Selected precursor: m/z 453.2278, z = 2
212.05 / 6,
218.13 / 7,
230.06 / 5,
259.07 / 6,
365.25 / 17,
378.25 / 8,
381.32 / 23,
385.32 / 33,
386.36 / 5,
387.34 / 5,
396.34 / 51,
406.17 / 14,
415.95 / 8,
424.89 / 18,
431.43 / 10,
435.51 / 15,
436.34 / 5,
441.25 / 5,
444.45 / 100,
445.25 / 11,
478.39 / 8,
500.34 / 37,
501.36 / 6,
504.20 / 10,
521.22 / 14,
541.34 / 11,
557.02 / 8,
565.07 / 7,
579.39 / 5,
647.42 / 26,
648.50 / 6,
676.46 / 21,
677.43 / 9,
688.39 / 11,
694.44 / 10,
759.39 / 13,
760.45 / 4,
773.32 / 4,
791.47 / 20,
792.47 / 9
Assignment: SGNFDPLR (high, 98%)
Calculated monoisotopic mass: 904.4403 Da
Error: +0.8 ppm
Matched intensity: 49%
Bonds covered: 4 of 7
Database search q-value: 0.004
Protein: Uncharacterized protein YxjH (yxjH, P42319)
Protein positions: 289-296
Taxon: Bacillus subtilis
Measured neutral mass: 904.441 Da
Residues whose order the peaks leave open: S1-G2, P6-R8
What each peak is:
444.45,parent-H2O²⁺
500.34,y4
385.32,y3
647.42,y5
381.32,y6²⁺
406.17,b4
521.22,b5
504.20,b5-NH3
378.25,a4
648.50,y5 M+1
259.07,b3
501.36,y4 M+1
386.36,y3 M+1

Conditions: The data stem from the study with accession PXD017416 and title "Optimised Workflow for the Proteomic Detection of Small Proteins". The biological source of the sample is Bacillus subtilis subsp. subtilis str. 168. Sample conditions: strain: 168 trp+; material: cells (intracellular proteins); extract: Arg-C digest; method: LTQ Orbitrap Elite, CID. Fragmented using CID. The fragment scans are low resolution (about ±0.5 m/z).